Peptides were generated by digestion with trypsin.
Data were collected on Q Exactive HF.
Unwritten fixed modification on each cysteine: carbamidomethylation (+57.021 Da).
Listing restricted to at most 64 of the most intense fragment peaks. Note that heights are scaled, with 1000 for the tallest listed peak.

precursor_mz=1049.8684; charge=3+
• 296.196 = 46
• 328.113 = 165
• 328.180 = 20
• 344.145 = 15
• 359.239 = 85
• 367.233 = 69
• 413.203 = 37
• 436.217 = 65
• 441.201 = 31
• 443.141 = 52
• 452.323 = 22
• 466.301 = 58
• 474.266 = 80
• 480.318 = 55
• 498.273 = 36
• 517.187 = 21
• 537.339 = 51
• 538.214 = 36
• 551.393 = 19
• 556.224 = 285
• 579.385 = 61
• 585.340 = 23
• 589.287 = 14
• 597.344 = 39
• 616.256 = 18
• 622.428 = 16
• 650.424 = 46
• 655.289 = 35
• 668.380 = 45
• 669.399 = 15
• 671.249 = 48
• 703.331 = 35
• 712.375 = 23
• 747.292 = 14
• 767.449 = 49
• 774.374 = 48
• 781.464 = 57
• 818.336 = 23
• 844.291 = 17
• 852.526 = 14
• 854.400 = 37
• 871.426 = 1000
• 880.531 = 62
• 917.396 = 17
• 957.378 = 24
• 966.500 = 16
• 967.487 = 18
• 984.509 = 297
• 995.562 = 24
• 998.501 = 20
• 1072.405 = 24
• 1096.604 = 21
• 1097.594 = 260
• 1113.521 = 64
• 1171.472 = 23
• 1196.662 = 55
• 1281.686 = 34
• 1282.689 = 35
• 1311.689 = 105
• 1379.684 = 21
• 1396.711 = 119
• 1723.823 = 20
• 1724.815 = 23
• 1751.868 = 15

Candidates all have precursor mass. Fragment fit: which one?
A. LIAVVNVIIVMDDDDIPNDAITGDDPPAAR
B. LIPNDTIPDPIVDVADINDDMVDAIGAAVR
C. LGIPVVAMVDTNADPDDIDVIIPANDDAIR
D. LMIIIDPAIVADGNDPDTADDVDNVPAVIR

C, sequence LGIPVVAMVDTNADPDDIDVIIPANDDAIR. For the b and y ions, the match counts are 0 for A, 0 for B, 21 for C and 1 for D.

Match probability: 99%
Interpreted peaks: {"y8": 871.426, "y9": 984.509, "int(PDDID)": 556.224, "y10": 1097.594, "int(DPD)": 328.113, "b14": 1396.711, "y12": 1311.689, "y3": 359.239, "y4": 474.266, "int(GIPV)": 367.233, "y8 2+": 436.217, "b9": 880.531, "b6": 579.385, "b8": 781.464, "y11": 1196.662, "b5": 480.318, "int(DPDD)": 443.141, "y7": 774.374, "int(PVV)": 296.196, "b7": 650.424, "int(PVVAMV)": 597.344, "y8-NH3": 854.400, "int(PVVAM)": 498.273, "int(PDDIDV)": 655.289, "b13 isotope": 1282.689, "y6": 703.331, "b13": 1281.686, "int(PDDI)": 441.201, "b10": 995.562, "b17 isotope": 1724.815, "a5": 452.323, "b11": 1096.604, "b14-NH3": 1379.684, "b17": 1723.823, "a6": 551.393, "y9-NH3": 967.487, "a7": 622.428, "y9-H2O": 966.500, "y16": 1751.868, "int(DDI)": 344.145}